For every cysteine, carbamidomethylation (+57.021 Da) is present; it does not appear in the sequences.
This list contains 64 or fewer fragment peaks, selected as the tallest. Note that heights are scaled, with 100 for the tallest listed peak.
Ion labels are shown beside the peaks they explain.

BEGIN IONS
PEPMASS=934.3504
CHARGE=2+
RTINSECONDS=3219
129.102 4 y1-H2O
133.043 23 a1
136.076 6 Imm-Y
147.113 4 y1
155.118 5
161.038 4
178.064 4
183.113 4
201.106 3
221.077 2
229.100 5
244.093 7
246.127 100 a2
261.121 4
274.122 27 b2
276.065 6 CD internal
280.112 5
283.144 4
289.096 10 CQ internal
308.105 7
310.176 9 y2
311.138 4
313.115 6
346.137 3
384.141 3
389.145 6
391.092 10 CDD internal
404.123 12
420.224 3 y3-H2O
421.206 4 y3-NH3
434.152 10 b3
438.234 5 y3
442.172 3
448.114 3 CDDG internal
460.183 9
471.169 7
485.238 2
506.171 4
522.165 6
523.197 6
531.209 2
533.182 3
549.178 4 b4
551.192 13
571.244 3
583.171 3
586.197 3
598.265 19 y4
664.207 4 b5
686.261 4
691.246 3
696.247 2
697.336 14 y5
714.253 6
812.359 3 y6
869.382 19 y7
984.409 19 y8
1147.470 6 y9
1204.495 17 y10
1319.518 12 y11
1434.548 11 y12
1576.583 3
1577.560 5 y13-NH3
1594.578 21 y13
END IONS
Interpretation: CICDDGYDGDVCQYK
Confidence: 99%
Modifications: only the fixed ones
Monoisotopic mass: 1866.6859 Da
Mass error: +0.2 ppm
Explained intensity: 69%
Cleavages seen: 13 of 14
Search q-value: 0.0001
Protein's organism: Giardia intestinalis
Precursor neutral mass: 1866.686 Da
Order taken from the database: C1-I2

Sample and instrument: The sample was prepared from Giardia lamblia ATCC 50803. Proteomic comparison of two UV-mutagenesis-derived, in vitro selected metronidazole-resistant Giardia intestinalis lines (M1, M2) and a spontaneous sensitive revertant (M1NR) with their parental line WB-C6, to find changes underlying metronidazole resistance. Four replicates per line were grown without metronidazole; M1 was also grown with 20 µM metronidazole. Experimental condition: material: trophozoite cells; medium: TYI-S-33; strain: WB-C6; genotype: parental, metronidazole sensitive. Enzyme: trypsin. The spectra come from Q Exactive Plus, and fragmentation was by HCD.